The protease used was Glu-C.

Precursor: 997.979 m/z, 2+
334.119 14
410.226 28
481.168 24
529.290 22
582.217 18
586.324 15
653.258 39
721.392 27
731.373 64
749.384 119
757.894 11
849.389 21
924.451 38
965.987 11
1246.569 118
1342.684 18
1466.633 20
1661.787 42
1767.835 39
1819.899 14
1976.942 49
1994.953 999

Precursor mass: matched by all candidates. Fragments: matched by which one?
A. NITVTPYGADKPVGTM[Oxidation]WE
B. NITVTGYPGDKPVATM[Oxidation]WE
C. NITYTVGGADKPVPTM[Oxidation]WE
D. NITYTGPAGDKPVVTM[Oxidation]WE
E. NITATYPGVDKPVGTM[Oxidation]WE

NITVTGYPGDKPVATM[Oxidation]WE, candidate B. A count of matched b and y ions gives 7 for A, 13 for B, 7 for C, 5 for D and 5 for E.

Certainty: 0.95
Ion assignments:
481.17	y3
529.29	b5
582.22	y4
586.32	b6
653.26	y5
731.37	b7-H2O
749.38	b7
757.89	b15^2
849.39	y7
924.45	b17^2
1246.57	y11
1342.68	b13
1466.63	y13
1767.84	y16
1994.95	prec